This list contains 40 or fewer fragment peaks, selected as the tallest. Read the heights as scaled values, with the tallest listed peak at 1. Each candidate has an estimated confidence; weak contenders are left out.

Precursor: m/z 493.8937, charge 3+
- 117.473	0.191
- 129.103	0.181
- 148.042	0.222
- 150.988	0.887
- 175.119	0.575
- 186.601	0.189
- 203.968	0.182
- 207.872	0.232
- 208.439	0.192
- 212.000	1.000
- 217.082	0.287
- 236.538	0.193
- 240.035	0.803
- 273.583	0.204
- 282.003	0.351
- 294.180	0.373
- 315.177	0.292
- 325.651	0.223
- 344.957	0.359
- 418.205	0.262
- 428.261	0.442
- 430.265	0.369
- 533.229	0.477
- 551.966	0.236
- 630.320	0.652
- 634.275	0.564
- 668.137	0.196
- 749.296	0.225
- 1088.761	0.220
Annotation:
175.12 → y1
418.21 → y3
533.23 → y4
634.28 → y5
749.30 → y6
315.18 → b3
428.26 → b4
630.32 → b6
Top hit: RTGLSDTDTDNER
Confidence in the match: firm
Mods: none
Molecular formula: C56H94N20O27
Calculated monoisotopic mass: 1478.6597 Da
Precursor mass error: -0.3 ppm
Share of listed intensity explained: 33%
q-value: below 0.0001
Protein match: Sensor histidine kinase ResE (resE, P35164)
Position in protein: 126-138
Neutral mass: 1478.659 Da
Residues whose order the peaks leave open: R1-G3, S5-D6, N11-E12

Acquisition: Species sampled: Bacillus subtilis subsp. subtilis str. 168. Sample conditions: strain: 168. The digesting enzyme was trypsin. The mass spectrometer was Q Exactive.